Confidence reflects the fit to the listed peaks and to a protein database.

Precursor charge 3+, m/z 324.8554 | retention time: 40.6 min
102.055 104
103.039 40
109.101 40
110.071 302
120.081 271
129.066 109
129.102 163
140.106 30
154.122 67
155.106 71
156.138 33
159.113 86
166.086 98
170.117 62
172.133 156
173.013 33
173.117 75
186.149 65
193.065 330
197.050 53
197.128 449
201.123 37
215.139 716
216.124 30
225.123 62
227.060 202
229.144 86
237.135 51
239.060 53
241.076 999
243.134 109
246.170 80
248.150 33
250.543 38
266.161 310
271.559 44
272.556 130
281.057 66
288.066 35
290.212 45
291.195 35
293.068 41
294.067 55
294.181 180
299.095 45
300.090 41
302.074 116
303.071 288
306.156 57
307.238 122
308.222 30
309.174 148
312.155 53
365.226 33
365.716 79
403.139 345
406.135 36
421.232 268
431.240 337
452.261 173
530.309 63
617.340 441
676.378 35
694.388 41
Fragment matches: E immonium at 102.06 | H immonium at 110.07 | F immonium at 120.08 | y1 at 166.09 | a2 at 215.14 | y3²⁺ at 216.12 | b2-H2O at 225.12 | b2 at 243.13 | y2 at 294.18 | y5²⁺ at 309.17 | y6²⁺ at 365.72 | y7-H2O²⁺ at 421.23 | y3 at 431.24 | int. SVHK at 452.26 | y4 at 530.31 | y5 at 617.34
First choice: IEISVHKF - high
PTMs: none | Chemical formula: C46H73N11O12 | Bonds covered: 6 of 7 | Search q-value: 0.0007 | Source protein: Retinoblastoma-associated protein (RB1, P06400) | Position in protein: 124-131 | Protein's organism: Homo sapiens

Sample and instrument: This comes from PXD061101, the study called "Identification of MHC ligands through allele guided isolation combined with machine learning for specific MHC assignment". organism=Homo sapiens. The sample: strain: LP-1; material: cell line MHC class I immunopeptides; extract: 50% acetonitrile C18 elution. No protease was added before measurement. Data were collected with HCD fragmentation on Q Exactive.